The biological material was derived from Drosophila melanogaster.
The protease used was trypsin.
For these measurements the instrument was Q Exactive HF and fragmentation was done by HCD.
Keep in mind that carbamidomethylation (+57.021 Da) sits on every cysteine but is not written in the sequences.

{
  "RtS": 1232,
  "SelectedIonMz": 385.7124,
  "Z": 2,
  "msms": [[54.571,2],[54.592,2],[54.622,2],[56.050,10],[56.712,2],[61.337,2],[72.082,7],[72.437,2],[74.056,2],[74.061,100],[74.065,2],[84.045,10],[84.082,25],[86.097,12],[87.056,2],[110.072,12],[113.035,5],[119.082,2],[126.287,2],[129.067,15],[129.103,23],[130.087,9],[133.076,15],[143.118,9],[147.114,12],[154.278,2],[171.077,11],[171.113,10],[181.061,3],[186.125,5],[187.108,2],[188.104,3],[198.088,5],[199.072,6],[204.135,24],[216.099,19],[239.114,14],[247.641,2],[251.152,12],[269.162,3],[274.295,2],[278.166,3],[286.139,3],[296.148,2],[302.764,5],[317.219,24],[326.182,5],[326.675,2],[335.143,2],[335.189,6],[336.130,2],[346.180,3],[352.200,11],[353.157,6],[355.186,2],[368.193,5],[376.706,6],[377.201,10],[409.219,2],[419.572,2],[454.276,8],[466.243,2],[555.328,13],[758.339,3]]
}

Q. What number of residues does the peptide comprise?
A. A total of 7 residues.

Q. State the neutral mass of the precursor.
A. By the relation M = (m/z − 1.00728) × 2, M is 769.410 Da.

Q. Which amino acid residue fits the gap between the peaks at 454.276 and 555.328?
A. Gap: 101.052 | Match: threonine (T) | Residue mass: 101.048

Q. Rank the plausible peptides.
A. TNTHLGK (near certain)

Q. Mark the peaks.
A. a1 = 74.06, Imm-K-NH3 = 84.08, y3 = 317.22, y2 = 204.14, y1-H2O = 129.10, b2 = 216.10, TH internal = 239.11, y5 = 555.33, y1 = 147.11, HL internal = 251.15, Imm-H = 110.07, Imm-L/I = 86.10, THL internal = 352.20, parent-NH3++ = 377.20, LG internal = 171.11, LG-CO internal = 143.12, y1-NH3 = 130.09, y4 = 454.28, NTH internal = 353.16, y6++ = 335.19, b2-NH3 = 199.07, parent-H2O++ = 376.71, y2-H2O = 186.13, y6-H2O++ = 326.18, b2-H2O = 198.09, a2 = 188.10, y5-H2O++ = 269.16, y5++ = 278.17, y6-NH3++ = 326.68, Imm-N = 87.06, NTHL internal = 466.24, THLG internal = 409.22, y2-NH3 = 187.11

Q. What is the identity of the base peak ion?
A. The peak at m/z 74.061 comes from a1, that is, the first residue (T), charge 1+, minus CO.

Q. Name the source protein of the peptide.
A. Myosin heavy chain, muscle (Mhc, P05661), residues 552 to 558; it is shared, with other genes numbering 2.

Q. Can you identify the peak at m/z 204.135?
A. You are looking at y2 at m/z 204.135, which corresponds to the last 2 residues (GK), charge 1+.